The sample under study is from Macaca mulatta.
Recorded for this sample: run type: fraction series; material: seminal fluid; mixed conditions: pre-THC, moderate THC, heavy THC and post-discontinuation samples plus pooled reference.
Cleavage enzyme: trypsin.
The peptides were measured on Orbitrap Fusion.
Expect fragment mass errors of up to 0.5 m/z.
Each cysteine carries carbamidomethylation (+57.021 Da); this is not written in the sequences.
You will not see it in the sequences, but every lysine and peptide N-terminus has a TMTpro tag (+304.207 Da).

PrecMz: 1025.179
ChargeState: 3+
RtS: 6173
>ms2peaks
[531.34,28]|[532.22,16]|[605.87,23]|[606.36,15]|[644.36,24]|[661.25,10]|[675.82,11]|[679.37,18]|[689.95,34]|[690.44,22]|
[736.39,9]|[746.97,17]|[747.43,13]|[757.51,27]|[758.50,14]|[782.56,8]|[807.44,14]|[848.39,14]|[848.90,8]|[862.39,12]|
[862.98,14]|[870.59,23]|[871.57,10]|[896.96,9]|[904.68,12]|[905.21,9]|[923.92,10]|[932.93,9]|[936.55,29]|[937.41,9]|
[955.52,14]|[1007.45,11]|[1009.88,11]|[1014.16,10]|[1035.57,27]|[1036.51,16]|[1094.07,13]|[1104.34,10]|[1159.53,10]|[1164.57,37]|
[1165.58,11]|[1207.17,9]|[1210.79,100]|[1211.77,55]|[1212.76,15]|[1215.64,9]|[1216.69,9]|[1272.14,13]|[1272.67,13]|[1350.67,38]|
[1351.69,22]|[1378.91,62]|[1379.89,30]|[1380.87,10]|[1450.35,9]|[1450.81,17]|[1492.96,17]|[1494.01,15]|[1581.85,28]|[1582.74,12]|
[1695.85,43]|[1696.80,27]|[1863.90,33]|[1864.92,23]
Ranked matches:
1. DCVGAEVEN(deam)ACANPAPGSVILLENLR (0.90)
Formula: C123[13C]7H214N34[15N]2O45S2
Backbone bonds with an ion: 17 of 25
Measured neutral mass: 3072.515 Da
Peaks accounted for:
531.34,y4
605.87,y11 2+
644.36,y5
679.37,b3
689.95,y13 2+
736.39,b4
746.97,y14 2+
757.51,y6
758.50,y6 13C
782.56,y15 2+
807.44,b5
848.39,b13 2+
862.39,y16 2+
870.59,y7
871.57,y7 13C
896.96,b14 2+
936.55,b6
937.41,b6 13C
955.52,y18 2+
1035.57,b7
1036.51,b7 13C
1164.57,b8
1165.58,b8 13C
1210.79,y11
1211.77,y11 13C
1215.64,b21 2+
1272.14,b22 2+
1350.67,b10
1351.69,b10 13C
1378.91,y13
1379.89,y13 13C
1450.35,b25 2+
1492.96,y14
1494.01,y14 13C
1581.85,b12
1582.74,b12 13C
1695.85,b13
1696.80,b13 13C
1863.90,b15
1864.92,b15 13C